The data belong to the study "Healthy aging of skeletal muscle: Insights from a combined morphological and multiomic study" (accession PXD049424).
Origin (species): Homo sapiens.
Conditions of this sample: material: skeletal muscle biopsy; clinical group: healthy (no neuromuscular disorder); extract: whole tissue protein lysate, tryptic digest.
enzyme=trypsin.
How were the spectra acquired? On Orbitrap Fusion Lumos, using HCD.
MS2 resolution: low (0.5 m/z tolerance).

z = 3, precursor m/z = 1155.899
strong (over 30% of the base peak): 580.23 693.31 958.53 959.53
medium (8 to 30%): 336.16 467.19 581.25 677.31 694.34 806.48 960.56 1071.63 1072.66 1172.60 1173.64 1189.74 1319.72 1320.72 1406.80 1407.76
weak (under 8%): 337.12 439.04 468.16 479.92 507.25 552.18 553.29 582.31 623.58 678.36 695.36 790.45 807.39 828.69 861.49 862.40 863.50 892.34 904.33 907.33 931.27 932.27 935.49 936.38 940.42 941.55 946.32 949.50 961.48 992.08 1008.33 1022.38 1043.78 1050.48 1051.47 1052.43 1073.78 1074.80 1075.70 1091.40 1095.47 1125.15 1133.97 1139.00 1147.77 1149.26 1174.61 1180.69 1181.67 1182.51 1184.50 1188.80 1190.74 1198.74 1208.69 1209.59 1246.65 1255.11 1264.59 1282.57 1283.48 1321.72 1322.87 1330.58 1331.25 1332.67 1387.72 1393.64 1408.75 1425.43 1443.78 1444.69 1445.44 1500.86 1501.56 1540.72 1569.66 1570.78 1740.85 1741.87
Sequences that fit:
1. [Gln->pyro-Glu]-QSHMLLIEDMTKEDAGNYSFTIPALGLSTSGR | near certain, 99%
PTMs: cyclisation to pyroglutamate on the N-terminus
Theoretical neutral mass: 3464.6592 Da
Cleavages seen: 19 of 31
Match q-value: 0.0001
Source protein: Titin (TTN, Q8WZ42)
Matched peaks: 958.53 y10, 959.53 y10 iso1, 580.23 b5, 693.31 b6, 467.19 b4, 1172.60 y12, 336.16 b3, 1406.80 y14, 1407.76 y14 iso1, 581.25 b5 iso1, 1071.63 y11, 694.34 b6 iso1, 1189.74 b21-NH3^2, 677.31 y7, 1320.72 y13 iso1, 1319.72 y13, 1173.64 y12 iso1, 806.48 b7, 1072.66 y11 iso1, 1050.48 b9, 861.49 y9, 935.49 b8, 507.25 y5, 468.16 b4 iso1, 941.55 y10-NH3, 1264.59 b11-H2O, 1181.67 b10, 678.36 y7 iso1, 1282.57 b11, 936.38 b8 iso1, 790.45 y8, 1443.78 y27^2, 1330.58 y25^2, 1051.47 b9 iso1, 1283.48 b11 iso1, 862.40 y9 iso1, 1740.85 y17, 1208.69 y23^2, 1393.64 b12-NH3